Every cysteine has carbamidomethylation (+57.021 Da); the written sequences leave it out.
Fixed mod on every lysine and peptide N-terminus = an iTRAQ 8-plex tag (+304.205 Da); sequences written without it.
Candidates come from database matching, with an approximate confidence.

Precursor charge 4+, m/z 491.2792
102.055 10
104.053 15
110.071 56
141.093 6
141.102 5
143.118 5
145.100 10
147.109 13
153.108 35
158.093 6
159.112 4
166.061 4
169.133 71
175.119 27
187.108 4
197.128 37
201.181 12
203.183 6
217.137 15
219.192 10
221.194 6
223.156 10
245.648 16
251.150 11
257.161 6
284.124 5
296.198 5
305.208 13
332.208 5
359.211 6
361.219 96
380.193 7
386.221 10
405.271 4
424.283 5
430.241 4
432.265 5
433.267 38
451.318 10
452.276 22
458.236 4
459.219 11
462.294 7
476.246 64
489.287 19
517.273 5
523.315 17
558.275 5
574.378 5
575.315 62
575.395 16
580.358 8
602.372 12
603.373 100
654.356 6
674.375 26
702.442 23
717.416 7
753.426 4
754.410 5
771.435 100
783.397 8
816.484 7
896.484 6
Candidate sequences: {"FAMEIHIVHEK": "99%"}
Formula: C76[13C]14H144N22[15N]2O22S; Calculated mass: 1961.1018 Da; Mass error: -7.2 ppm; Matched intensity: 17%; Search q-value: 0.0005; Observed mass: 1961.088 Da
Assignments: [(451.318, "y1"), (580.358, "y2"), (717.416, "y3"), (359.211, "y3^2+"), (816.484, "y4"), (452.276, "b1"), (523.315, "b2"), (654.356, "b3"), (783.397, "b4"), (896.484, "b5"), (517.273, "b6^2+"), (424.283, "a1"), (102.055, "immonium E"), (104.053, "immonium M"), (110.071, "immonium H"), (305.208, "intact tag")]

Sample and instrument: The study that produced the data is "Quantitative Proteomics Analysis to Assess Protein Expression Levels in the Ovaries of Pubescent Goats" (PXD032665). The sample comes from Capra hircus. Conditions of this sample: strain: Anhui white goat; material: ovary; itraq mix: prepubertal and pubertal ovaries. The peptides result from digestion with trypsin. What were the spectra measured on? Q Exactive HF.